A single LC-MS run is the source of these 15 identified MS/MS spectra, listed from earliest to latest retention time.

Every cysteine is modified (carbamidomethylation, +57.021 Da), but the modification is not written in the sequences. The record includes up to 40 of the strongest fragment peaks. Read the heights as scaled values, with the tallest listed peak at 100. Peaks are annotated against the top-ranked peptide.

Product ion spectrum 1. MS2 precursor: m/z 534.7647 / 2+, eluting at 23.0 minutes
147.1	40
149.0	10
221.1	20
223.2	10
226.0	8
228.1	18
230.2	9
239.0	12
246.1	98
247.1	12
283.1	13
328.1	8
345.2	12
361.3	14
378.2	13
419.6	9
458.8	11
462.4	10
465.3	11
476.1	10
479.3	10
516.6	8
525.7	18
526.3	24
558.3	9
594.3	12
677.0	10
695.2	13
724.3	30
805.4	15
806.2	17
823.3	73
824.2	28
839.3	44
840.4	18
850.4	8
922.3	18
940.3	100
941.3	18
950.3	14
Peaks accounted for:
y1	147.1
y2	246.1
y3	361.3
y4	476.1
y6	724.3
y7	839.3
y8	940.3
b2	230.2
b3	345.2
b7	823.3
b8	922.3
y2-H2O	228.1
b3-NH3	328.1
b7-H2O	805.4
b7-NH3	806.2
precursor-H2O++	525.7
b7 iso1	824.2
y7 iso1	840.4
y8 iso1	941.3
Peptide call: KTDTFDDVK
Match confidence: near certain, 99%
PTMs: none | Precursor mass error: +1.3 ppm | Matched intensity: 70% | Protein match: Fimbrial assembly protein PilN (HMPREF0389_00415, D6GS59) | Protein's organism: Filifactor alocis | Measured neutral mass: 1067.515 Da

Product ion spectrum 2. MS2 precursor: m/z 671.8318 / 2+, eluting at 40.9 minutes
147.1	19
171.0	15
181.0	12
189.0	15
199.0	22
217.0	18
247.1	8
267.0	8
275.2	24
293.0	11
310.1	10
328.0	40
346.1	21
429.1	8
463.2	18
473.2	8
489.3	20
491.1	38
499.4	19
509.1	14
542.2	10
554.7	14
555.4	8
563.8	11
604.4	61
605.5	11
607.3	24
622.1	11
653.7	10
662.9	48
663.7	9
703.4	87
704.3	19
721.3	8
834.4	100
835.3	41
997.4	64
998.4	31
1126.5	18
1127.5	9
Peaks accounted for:
y1	147.1
y2	275.2
y4	489.3
y5	604.4
y6	703.4
y7	834.4
y8	997.4
y8++	499.4
y9	1126.5
y9++	563.8
y10++	607.3
b2	217.0
b3	346.1
b4	509.1
b2-H2O	199.0
b3-H2O	328.0
b4-H2O	491.1
b5-H2O	622.1
b6-H2O	721.3
a2	189.0
precursor-H2O++	662.9
y5 iso1	605.5
y6 iso1	704.3
y7 iso1	835.3
y8 iso1	998.4
y9 iso1	1127.5
Peptide call: ESEYMVDTIKK
Match confidence: near certain, 99%
PTMs: none | Precursor mass error: +0.3 ppm | Matched intensity: 84% | Protein match: Amidinotransferase (HMPREF0389_01354, D6GTB6) | Protein's organism: Filifactor alocis | Measured neutral mass: 1341.649 Da

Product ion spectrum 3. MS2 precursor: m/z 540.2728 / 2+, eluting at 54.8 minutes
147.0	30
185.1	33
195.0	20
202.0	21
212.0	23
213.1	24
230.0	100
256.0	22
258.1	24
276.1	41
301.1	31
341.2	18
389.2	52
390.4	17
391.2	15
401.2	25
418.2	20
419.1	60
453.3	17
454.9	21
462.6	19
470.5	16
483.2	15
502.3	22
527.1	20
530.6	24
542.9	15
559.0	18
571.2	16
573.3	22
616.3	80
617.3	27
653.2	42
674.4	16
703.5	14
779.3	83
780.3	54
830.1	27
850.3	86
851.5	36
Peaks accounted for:
y1	147.0
y2	276.1
y3	389.2
y4	502.3
y5	616.3
y6	779.3
y7	850.3
b2	230.0
b3	301.1
y2-H2O	258.1
b2-H2O	212.0
b2-NH3	213.1
b6-NH3	674.4
a2	202.0
y5 iso1	617.3
y6 iso1	780.3
y7 iso1	851.5
Peptide call: DNAYNLIEK
Match confidence: near certain, 99%
PTMs: none | Precursor mass error: +1.4 ppm | Matched intensity: 59% | Protein match: Ppx/GppA phosphatase family protein (HMPREF0389_00593, D6GSN5) | Protein's organism: Filifactor alocis | Measured neutral mass: 1078.531 Da

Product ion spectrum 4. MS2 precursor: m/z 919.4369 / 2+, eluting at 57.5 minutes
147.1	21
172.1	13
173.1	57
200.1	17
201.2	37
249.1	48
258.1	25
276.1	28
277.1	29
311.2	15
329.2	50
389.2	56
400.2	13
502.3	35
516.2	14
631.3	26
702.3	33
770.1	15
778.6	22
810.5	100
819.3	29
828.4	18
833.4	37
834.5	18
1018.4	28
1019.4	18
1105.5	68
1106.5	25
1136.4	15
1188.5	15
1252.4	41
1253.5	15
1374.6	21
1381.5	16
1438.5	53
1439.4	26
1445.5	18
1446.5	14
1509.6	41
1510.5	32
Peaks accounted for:
y1	147.1
y2	276.1
y3	389.2
y4	502.3
y5	631.3
y6	702.3
y7	833.4
y9	1018.4
y10	1105.5
y11	1252.4
y12	1381.5
y13	1438.5
y14	1509.6
y15++	819.3
b2	201.2
b3	329.2
b4	400.2
b11	1136.4
y2-H2O	258.1
y15-H2O++	810.5
b3-H2O	311.2
a2	173.1
y7 iso1	834.5
y9 iso1	1019.4
y10 iso1	1106.5
y11 iso1	1253.5
y13 iso1	1439.4
y14 iso1	1510.5
Peptide call: TVQAGEM[Oxidation]SGQMAEIIEK
Match confidence: near certain, 99%
PTMs: oxidation on M7 | Precursor mass error: -0.3 ppm | Matched intensity: 80% | Protein match: Bacterial type II secretion system domain protein F (HMPREF0389_00421, D6GS65) | Protein's organism: Filifactor alocis | Measured neutral mass: 1836.859 Da

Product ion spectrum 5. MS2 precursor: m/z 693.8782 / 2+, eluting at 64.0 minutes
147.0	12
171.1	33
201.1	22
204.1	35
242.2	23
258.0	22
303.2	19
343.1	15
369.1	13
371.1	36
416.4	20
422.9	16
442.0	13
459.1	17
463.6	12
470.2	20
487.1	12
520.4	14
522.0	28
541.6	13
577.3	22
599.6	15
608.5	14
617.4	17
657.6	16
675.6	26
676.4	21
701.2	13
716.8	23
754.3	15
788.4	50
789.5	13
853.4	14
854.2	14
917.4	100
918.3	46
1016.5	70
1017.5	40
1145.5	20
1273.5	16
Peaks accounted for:
y1	147.0
y2	204.1
y3	303.2
y4	416.4
y8	788.4
y9	917.4
y9++	459.1
y10	1016.5
y11	1145.5
y13	1273.5
b2	171.1
b3	242.2
b4	371.1
b5	470.2
a4	343.1
y8 iso1	789.5
y9 iso1	918.3
y10 iso1	1017.5
Peptide call: IGAEVESGDILVGK
Match confidence: near certain, 99%
PTMs: none | Precursor mass error: +1.2 ppm | Matched intensity: 61% | Protein match: DNA-directed RNA polymerase subunit beta (rpoB, E8RK56) | Protein's organism: Filifactor alocis | Measured neutral mass: 1385.742 Da

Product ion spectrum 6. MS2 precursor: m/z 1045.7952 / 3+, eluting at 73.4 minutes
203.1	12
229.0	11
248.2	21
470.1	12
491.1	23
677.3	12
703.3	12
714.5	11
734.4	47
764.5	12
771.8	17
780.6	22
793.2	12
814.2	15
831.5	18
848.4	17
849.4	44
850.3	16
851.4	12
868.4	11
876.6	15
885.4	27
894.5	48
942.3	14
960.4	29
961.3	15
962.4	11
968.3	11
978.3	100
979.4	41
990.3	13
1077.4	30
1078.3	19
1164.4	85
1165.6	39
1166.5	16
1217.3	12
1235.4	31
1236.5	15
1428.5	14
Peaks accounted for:
y2	248.2
y4	491.1
y6	677.3
y7	734.4
y8	849.4
y9	978.3
y10	1077.4
y11	1164.4
y12	1235.4
b2	203.1
b12	1428.5
b12++	714.5
b15++	894.5
y9-H2O	960.4
b15-H2O++	885.4
b16-NH3++ or b16-H2O++	942.3
y8 iso1	850.3
y9 iso1	979.4
y10 iso1	1078.3
y11 iso1	1165.6
y12 iso1	1236.5
Peptide call: TTSSEEYNSHYEMIDLASVEDGSVNETK
Match confidence: very likely, 90%
PTMs: none | Precursor mass error: +4.1 ppm | Matched intensity: 72% | Protein match: Uncharacterized protein (HMPREF0389_01676, E8RK66) | Protein's organism: Filifactor alocis | Measured neutral mass: 3134.364 Da

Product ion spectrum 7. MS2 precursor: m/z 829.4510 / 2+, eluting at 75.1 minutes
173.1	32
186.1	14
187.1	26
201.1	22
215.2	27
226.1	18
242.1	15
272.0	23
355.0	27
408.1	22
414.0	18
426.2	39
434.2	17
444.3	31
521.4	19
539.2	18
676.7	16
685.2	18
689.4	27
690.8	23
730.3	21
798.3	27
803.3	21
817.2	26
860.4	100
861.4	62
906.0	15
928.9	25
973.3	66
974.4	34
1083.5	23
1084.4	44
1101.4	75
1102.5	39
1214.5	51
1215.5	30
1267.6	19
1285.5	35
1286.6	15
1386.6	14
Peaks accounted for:
y3	434.2
y6	689.4
y7	803.3
y8	860.4
y9	973.3
y10	1101.4
y11	1214.5
y12	1285.5
y13	1386.6
b2	201.1
b3	272.0
b5	444.3
b7	685.2
b8	798.3
y10-H2O	1083.5
y10-NH3	1084.4
y12-H2O	1267.6
b4-H2O	355.0
b5-H2O	426.2
b6-H2O	539.2
a2	173.1
y8 iso1	861.4
y9 iso1	974.4
y10 iso1	1102.5
y11 iso1	1215.5
y12 iso1	1286.6
Peptide call: TVATAIQIGNPASWTK
Match confidence: near certain, 99%
PTMs: none | Precursor mass error: +2.4 ppm | Matched intensity: 76% | Protein match: Threonine synthase (thrC, D6GPY9) | Protein's organism: Filifactor alocis | Measured neutral mass: 1656.887 Da

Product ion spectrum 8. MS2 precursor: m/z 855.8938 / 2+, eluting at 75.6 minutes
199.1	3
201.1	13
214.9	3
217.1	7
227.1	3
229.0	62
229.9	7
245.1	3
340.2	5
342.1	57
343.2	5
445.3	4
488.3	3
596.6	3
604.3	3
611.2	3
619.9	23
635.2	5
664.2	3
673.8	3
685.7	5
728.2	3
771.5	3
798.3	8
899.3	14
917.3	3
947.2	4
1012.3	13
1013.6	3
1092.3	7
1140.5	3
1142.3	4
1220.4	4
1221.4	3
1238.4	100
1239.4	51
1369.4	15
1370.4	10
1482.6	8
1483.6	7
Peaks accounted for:
y5	635.2
y6	798.3
y7	899.3
y8	1012.3
y10	1238.4
y10++	619.9
y11	1369.4
y11++	685.7
y12	1482.6
b2	229.0
b3	342.1
y2-NH3	245.1
y10-H2O	1220.4
a2	201.1
a4	445.3
y10 iso1	1239.4
y11 iso1	1370.4
y12 iso1	1483.6
Peptide call: VEIMPELTYEDEDK
Match confidence: near certain, 99%
PTMs: none | Precursor mass error: +1.4 ppm | Matched intensity: 83% | Protein match: Lipoprotein (HMPREF0389_00927, D6GQF2) | Protein's organism: Filifactor alocis | Measured neutral mass: 1709.773 Da

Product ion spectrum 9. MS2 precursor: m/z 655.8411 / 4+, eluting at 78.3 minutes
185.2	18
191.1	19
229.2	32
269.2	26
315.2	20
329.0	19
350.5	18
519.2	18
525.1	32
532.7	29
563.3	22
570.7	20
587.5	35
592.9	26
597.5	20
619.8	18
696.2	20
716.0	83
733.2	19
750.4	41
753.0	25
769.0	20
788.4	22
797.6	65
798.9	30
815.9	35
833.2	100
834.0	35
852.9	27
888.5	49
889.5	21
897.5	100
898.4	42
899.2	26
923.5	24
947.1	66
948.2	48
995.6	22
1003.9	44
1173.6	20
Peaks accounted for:
y4	563.3
y8	923.5
y9++	519.2
y10	1173.6
y10++	587.5
y13++	716.0
y14++	797.6
y15++	833.2
y16++	897.5
y17++	947.1
y18++	1003.9
y14-H2O++	788.4
b3-H2O	269.2
Peptide call: GTQAEQIVEAYGTVHISTGDIFRK
Match confidence: very likely, 90%
PTMs: none | Precursor mass error: +2.3 ppm | Matched intensity: 46% | Protein match: Adenylate kinase (adk, D6GQ51) | Protein's organism: Filifactor alocis | Measured neutral mass: 2619.335 Da

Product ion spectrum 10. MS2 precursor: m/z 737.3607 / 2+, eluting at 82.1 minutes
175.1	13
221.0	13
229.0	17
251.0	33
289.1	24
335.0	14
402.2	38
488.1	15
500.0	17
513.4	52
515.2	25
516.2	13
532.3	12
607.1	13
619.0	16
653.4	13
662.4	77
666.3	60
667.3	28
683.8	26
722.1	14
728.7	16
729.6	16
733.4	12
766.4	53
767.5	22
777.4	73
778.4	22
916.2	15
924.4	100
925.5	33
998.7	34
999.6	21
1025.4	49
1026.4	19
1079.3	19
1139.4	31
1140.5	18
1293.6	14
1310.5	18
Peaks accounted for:
y1	175.1
y2	289.1
y3	402.2
y4	515.2
y5	662.4
y6	777.4
y7	924.4
y8	1025.4
y8++	513.4
y9	1139.4
y11	1310.5
b2	221.0
b3	335.0
y11-NH3	1293.6
b5-H2O	532.3
y6 iso1	778.4
y7 iso1	925.5
y8 iso1	1026.4
y9 iso1	1140.5
Peptide call: YGNNTFDFILNR
Match confidence: near certain, 99%
PTMs: none | Precursor mass error: +1.4 ppm | Matched intensity: 58% | Protein match: Glutaminase (glsA, D6GQT8) | Protein's organism: Filifactor alocis | Measured neutral mass: 1472.707 Da

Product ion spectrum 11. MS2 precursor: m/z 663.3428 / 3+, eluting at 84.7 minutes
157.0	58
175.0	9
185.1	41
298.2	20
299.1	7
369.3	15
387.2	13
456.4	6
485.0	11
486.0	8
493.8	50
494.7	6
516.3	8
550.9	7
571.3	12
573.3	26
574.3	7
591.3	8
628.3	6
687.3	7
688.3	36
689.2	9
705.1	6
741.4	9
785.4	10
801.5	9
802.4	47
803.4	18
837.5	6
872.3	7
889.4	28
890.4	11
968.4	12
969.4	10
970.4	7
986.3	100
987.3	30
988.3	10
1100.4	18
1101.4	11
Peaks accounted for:
y1	175.0
y3	387.2
y4	516.3
y5	573.3
y6	688.3
y7	802.4
y8	889.4
y9	986.3
y9++	493.8
y10	1100.4
y10++	550.9
b2	185.1
b3	298.2
b4	369.3
b5	456.4
b6	571.3
b8	741.4
y7-NH3	785.4
y8-NH3	872.3
y1-H2O or a2	157.0
b16++ or y15-H2O++	801.5
y5 iso1	574.3
y6 iso1	689.2
y7 iso1	803.4
y8 iso1	890.4
y9 iso1	987.3
y10 iso1	1101.4
Peptide call: AILASDLGFNPSNDGEVIR
Match confidence: near certain, 99%
PTMs: none | Precursor mass error: +2.8 ppm | Matched intensity: 86% | Protein match: Ribosome-recycling factor (frr, D6GRA3) | Protein's organism: Filifactor alocis | Measured neutral mass: 1987.007 Da

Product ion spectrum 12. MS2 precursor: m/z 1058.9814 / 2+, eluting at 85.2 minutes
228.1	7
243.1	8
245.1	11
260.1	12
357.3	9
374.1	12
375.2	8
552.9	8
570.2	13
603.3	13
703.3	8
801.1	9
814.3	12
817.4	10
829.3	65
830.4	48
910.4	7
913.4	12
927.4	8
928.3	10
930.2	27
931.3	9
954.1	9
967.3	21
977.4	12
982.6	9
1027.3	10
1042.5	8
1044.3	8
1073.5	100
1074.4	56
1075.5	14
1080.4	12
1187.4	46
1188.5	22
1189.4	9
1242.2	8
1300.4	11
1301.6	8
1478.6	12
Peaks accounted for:
y2	260.1
y5	603.3
y7	829.3
y9	1073.5
y10	1187.4
y11	1300.4
b6	703.3
b7	817.4
b8	930.2
b9	1044.3
y2-NH3	243.1
b8-NH3	913.4
b9-NH3	1027.3
b8 iso1	931.3
y9 iso1	1074.4
y10 iso1	1188.5
y11 iso1	1301.6
Peptide call: AEDEEENLNPFPEDIDLK
Match confidence: very likely, 90%
PTMs: none | Precursor mass error: -0.1 ppm | Matched intensity: 61% | Protein match: Uncharacterized protein (HMPREF0389_01028, D6GQQ3) | Protein's organism: Filifactor alocis | Measured neutral mass: 2115.948 Da

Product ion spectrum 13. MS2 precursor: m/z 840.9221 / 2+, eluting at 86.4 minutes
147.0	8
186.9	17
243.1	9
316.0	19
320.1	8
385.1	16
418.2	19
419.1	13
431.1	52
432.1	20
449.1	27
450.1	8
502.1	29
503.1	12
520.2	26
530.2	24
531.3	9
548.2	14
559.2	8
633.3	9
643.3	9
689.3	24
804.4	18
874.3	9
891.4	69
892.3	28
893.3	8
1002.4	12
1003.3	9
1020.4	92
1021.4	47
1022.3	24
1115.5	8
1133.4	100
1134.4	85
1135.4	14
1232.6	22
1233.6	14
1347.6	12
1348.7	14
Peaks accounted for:
y1	147.0
y4	418.2
y5	531.3
y7	689.3
y8	804.4
y9	891.4
y10	1020.4
y11	1133.4
y12	1232.6
y13	1347.6
b2	186.9
b4	449.1
b5	548.2
y2-NH3	243.1
y9-NH3	874.3
y10-H2O	1002.4
y11-H2O	1115.5
y11-NH3++	559.2
b3-H2O	316.0
b4-H2O	431.1
b5-H2O	530.2
b6-H2O	643.3
a5	520.2
a6	633.3
b4-H2O iso1	432.1
b4 iso1	450.1
y9 iso1	892.3
y10-H2O iso1	1003.3
y10 iso1	1021.4
y11 iso1	1134.4
y12 iso1	1233.6
Peptide call: EGFDVLESDTGLSAIK
Match confidence: near certain, 99%
PTMs: none | Precursor mass error: +2.5 ppm | Matched intensity: 86% | Protein match: Stage 0 sporulation protein A homolog (HMPREF0389_00383, D6GS27) | Protein's organism: Filifactor alocis | Measured neutral mass: 1679.830 Da

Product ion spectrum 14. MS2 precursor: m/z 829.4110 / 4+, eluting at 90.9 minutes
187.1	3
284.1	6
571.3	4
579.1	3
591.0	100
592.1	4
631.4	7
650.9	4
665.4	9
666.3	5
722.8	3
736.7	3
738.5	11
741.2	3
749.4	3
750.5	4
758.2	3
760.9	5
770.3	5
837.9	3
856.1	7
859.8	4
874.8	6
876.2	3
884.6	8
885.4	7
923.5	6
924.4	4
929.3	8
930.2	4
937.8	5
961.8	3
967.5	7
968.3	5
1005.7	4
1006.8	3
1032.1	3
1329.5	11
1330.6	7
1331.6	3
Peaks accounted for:
y6	770.3
y11++	665.4
y15++	856.1
y16++	884.6
b3-H2O	284.1
y11 or y24++	1329.5
Peptide call: LSTLNEGDSLRDFVGPLGNPSDFIHEDIEK
Match confidence: very likely, 90%
PTMs: none | Precursor mass error: +1.4 ppm | Matched intensity: 16% | Protein match: Ferredoxin--NADP+ reductase, subunit alpha (HMPREF0389_00043, D6GR39) | Protein's organism: Filifactor alocis | Measured neutral mass: 3313.615 Da

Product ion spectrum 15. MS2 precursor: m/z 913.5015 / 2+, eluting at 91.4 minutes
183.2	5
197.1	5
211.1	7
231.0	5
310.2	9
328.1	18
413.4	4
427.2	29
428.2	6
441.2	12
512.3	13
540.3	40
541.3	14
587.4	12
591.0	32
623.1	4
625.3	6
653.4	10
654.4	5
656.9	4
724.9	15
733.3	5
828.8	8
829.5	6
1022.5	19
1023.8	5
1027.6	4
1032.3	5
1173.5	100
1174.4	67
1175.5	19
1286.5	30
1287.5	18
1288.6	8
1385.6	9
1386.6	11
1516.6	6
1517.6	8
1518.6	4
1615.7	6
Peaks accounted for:
y10	1173.5
y10++	587.4
y11	1286.5
y12	1385.6
y13	1516.6
y14	1615.7
b2	211.1
b3	310.2
b4	441.2
b5	540.3
b6	653.4
b7-NH3	733.3
a2	183.2
a4	413.4
a5	512.3
a6	625.3
b5 iso1	541.3
b6 iso1	654.4
y10 iso1	1174.4
y11 iso1	1287.5
Peptide call: IPVMVIPTNEELMIAR
Match confidence: very likely, 90%
PTMs: none | Precursor mass error: +2.3 ppm | Matched intensity: 63% | Protein match: Acetate kinase (ackA, D6GU68) | Protein's organism: Filifactor alocis | Measured neutral mass: 1824.988 Da

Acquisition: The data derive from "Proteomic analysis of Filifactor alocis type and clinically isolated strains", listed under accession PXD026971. Sample: Filifactor alocis. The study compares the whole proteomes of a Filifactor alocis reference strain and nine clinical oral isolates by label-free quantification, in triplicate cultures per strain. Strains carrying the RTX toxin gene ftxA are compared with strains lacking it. Protease used: trypsin. Peptides were fragmented with HCD and the spectra were recorded on Orbitrap Fusion. The fragment scans are low resolution (about ±0.5 m/z).